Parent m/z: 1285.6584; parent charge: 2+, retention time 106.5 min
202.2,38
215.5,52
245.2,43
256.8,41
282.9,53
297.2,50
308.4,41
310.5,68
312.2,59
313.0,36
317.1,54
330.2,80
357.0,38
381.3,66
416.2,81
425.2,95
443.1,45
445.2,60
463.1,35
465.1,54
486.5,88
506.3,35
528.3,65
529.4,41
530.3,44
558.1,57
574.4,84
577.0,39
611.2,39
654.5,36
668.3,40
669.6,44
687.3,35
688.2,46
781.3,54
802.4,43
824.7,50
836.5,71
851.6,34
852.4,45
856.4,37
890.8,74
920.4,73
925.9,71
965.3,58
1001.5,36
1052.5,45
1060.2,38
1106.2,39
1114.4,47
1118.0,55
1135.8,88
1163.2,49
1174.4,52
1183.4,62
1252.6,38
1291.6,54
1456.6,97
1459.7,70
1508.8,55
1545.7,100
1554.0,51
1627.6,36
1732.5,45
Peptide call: IESIIMISNLFQESEINDIYAK
Confidence: high, 90%
Molecular formula: C115H184N26O38S
Theoretical neutral mass: 2569.2986 Da
Precursor mass error: +1.4 ppm
Explained intensity: 20%
Bonds covered: 9 of 21
Protein match: SLH domain-containing protein (HMPREF0389_01571, D6GTY1)
Location: 65-86
Protein's organism: Filifactor alocis
Order not fixed by the main ion series: I1-S3, I5-M6, I7-N9, F11-E13, I16-I19, Y20-K22
Annotated peaks:
202.2,38 "?"
215.5,52 "?"
245.2,43 "?"
256.8,41 "?"
282.9,53 "?"
297.2,50 "?"
308.4,41 "?"
310.5,68 "?"
312.2,59 "b3-H2O"
313.0,36 "?"
317.1,54 "?"
330.2,80 "b3"
357.0,38 "?"
381.3,66 "y3"
416.2,81 "?"
425.2,95 "b4-H2O"
443.1,45 "b4"
445.2,60 "?"
463.1,35 "?"
465.1,54 "?"
486.5,88 "?"
506.3,35 "?"
528.3,65 "?"
529.4,41 "?"
530.3,44 "?"
558.1,57 "?"
574.4,84 "?"
577.0,39 "?"
611.2,39 "?"
654.5,36 "?"
668.3,40 "?"
669.6,44 "?"
687.3,35 "b6"
688.2,46 "?"
781.3,54 "?"
802.4,43 "?"
824.7,50 "?"
836.5,71 "y7"
851.6,34 "?"
852.4,45 "?"
856.4,37 "?"
890.8,74 "?"
920.4,73 "?"
925.9,71 "?"
965.3,58 "y8"
1001.5,36 "b9"
1052.5,45 "y9"
1060.2,38 "?"
1106.2,39 "?"
1114.4,47 "?"
1118.0,55 "?"
1135.8,88 "?"
1163.2,49 "?"
1174.4,52 "?"
1183.4,62 "?"
1252.6,38 "?"
1291.6,54 "?"
1456.6,97 "y12"
1459.7,70 "?"
1508.8,55 "?"
1545.7,100 "?"
1554.0,51 "?"
1627.6,36 "?"
1732.5,45 "?"

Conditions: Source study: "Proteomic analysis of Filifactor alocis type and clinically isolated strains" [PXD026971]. This sample is of Filifactor alocis origin. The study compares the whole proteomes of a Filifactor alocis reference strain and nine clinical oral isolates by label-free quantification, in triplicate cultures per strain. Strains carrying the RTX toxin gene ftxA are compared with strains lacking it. Experimental condition: material: cells; medium: fastidious anaerobe agar; time: 3 days; extract: tryptic digest (PreOmics iST). Enzyme used for proteolysis: trypsin. Instrument: Orbitrap Fusion, HCD. Expect fragment mass errors of up to 0.5 m/z.